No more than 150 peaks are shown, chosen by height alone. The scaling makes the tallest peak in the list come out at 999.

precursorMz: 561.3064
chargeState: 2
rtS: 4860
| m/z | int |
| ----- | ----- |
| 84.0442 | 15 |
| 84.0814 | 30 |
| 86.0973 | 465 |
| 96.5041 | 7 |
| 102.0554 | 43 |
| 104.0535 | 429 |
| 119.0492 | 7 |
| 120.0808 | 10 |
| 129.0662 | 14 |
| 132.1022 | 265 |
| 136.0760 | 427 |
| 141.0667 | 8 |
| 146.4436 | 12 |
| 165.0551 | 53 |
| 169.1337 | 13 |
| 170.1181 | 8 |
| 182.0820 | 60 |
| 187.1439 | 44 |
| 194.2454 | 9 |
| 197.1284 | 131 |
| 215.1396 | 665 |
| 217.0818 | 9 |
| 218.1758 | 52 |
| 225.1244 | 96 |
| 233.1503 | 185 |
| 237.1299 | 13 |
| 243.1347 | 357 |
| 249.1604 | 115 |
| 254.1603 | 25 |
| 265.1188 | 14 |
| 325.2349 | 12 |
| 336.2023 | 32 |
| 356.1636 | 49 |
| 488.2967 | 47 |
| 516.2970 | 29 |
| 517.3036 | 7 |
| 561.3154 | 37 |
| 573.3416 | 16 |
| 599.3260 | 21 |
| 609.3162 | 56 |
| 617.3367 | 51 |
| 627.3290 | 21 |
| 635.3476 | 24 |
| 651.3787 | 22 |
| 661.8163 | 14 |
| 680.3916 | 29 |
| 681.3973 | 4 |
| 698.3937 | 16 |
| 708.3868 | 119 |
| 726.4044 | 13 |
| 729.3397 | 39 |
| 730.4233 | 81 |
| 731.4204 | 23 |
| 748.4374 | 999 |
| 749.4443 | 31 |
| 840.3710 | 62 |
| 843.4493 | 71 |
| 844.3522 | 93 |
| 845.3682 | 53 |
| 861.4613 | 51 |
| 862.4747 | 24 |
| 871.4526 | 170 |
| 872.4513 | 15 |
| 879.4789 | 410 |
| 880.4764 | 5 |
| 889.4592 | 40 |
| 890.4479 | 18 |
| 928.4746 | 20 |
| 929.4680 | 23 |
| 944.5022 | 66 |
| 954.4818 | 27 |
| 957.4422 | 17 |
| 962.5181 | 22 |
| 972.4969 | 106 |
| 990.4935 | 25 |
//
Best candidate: ELMPRVYTL - 99%
Calculated mass: 1120.5951 Da
Share of listed intensity explained: 78%
Bonds covered: 7 of 8
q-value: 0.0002
Source protein: Protocadherin Fat 1 (FAT1, Q14517)
Position in protein: 528-536
Stretches of unproven order: E1-L2
Peak assignments: 84.0442 is Imm-E-H2O, 86.0973 is Imm-L/I, 102.0554 is a1, 104.0535 is Imm-M, 132.1022 is y1, 136.0760 is Imm-Y, 215.1396 is a2, 225.1244 is b2-H2O, 233.1503 is y2, 243.1347 is b2, 254.1603 is internal PR, 265.1188 is internal YT, 356.1636 is b3-H2O, 516.2970 is internal PRVY, 517.3036 is internal PRVY isotope, 609.3162 is b5-H2O, 627.3290 is b5, 651.3787 is y5, 708.3868 is b6-H2O, 726.4044 is b6, 730.4233 is y6-H2O, 731.4204 is y6-H2O isotope, 748.4374 is y6, 749.4443 is y6 isotope, 861.4613 is y7-H2O, 871.4526 is b7-H2O, 872.4513 is b7-H2O isotope, 879.4789 is y7, 880.4764 is y7 isotope, 889.4592 is b7, 972.4969 is b8-H2O

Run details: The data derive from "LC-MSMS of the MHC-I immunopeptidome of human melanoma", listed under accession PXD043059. Organism(s): Homo sapiens. The sample: extract: MHC class I immunoprecipitated peptides. The peptides were analyzed without enzymatic digestion. Instrument | orbitrap.